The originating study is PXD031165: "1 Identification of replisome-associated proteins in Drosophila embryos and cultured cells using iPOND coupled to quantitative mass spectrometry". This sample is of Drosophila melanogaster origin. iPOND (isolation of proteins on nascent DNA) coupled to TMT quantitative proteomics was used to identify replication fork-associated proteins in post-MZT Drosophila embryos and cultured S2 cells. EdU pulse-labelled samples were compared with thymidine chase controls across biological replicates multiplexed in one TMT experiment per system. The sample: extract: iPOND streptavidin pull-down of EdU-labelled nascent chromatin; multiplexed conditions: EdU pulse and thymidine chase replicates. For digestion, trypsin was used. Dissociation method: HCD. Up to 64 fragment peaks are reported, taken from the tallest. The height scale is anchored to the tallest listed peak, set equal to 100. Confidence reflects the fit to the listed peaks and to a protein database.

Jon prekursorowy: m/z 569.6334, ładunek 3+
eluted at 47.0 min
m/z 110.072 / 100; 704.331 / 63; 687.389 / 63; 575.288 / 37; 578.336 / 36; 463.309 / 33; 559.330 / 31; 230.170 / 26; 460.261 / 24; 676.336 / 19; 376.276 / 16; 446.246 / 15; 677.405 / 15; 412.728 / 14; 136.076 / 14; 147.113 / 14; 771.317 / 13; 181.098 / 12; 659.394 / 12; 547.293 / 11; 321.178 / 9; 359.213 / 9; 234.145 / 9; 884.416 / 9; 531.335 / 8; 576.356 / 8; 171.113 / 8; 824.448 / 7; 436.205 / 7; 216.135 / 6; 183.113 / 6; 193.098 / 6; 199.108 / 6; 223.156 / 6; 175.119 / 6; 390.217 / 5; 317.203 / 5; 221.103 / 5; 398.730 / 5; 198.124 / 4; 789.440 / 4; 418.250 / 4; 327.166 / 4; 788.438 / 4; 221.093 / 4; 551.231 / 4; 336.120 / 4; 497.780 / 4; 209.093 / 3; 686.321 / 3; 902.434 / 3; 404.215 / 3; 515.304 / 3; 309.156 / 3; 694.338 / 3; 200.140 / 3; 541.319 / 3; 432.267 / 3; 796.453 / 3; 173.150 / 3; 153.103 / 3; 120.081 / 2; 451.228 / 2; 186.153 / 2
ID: [TMT6plex]-SEEEPTQVDSK[TMT6plex]
Certainty: very high, 99%
Modifications: a TMT 6/10/11-plex tag on the N-terminus and a TMT 6/10/11-plex tag on K11
Formula: C66[13C]8H121N15[15N]2O28
Share of listed intensity explained: 42%
Backbone bonds with an ion: 9 of 10
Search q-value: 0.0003
Neutral mass: 1705.878 Da
Order not shown by the fragments: P5-T6
Labelled peaks:
m/z 110.072 / 100 unassigned; 704.331 / 63 b(4); 687.389 / 63 unassigned; 575.288 / 37 b(3); 578.336 / 36 y(3); 463.309 / 33 y(2); 559.330 / 31 unassigned; 230.170 / 26 cleaved tag; 460.261 / 24 unassigned; 676.336 / 19 a(4); 376.276 / 16 y(1); 446.246 / 15 b(2); 677.405 / 15 y(4); 412.728 / 14 unassigned; 136.076 / 14 unassigned; 147.113 / 14 unassigned; 771.317 / 13 unassigned; 181.098 / 12 unassigned; 659.394 / 12 y(4)-H2O; 547.293 / 11 a(3); 321.178 / 9 unassigned; 359.213 / 9 unassigned; 234.145 / 9 unassigned; 884.416 / 9 b(6)-H2O; 531.335 / 8 unassigned; 576.356 / 8 unassigned; 171.113 / 8 unassigned; 824.448 / 7 unassigned; 436.205 / 7 unassigned; 216.135 / 6 unassigned; 183.113 / 6 unassigned; 193.098 / 6 unassigned; 199.108 / 6 unassigned; 223.156 / 6 y(2)-H2O²⁺; 175.119 / 6 unassigned; 390.217 / 5 unassigned; 317.203 / 5 b(1); 221.103 / 5 unassigned; 398.730 / 5 unassigned; 198.124 / 4 unassigned; 789.440 / 4 unassigned; 418.250 / 4 a(2); 327.166 / 4 internal-PTQ; 788.438 / 4 y(5)-NH3; 221.093 / 4 unassigned; 551.231 / 4 unassigned; 336.120 / 4 unassigned; 497.780 / 4 unassigned; 209.093 / 3 unassigned; 686.321 / 3 b(4)-H2O; 902.434 / 3 b(6); 404.215 / 3 unassigned; 515.304 / 3 unassigned; 309.156 / 3 internal-PTQ-H2O; 694.338 / 3 unassigned; 200.140 / 3 unassigned; 541.319 / 3 unassigned; 432.267 / 3 unassigned; 796.453 / 3 unassigned; 173.150 / 3 unassigned; 153.103 / 3 unassigned; 120.081 / 2 unassigned; 451.228 / 2 unassigned; 186.153 / 2 unassigned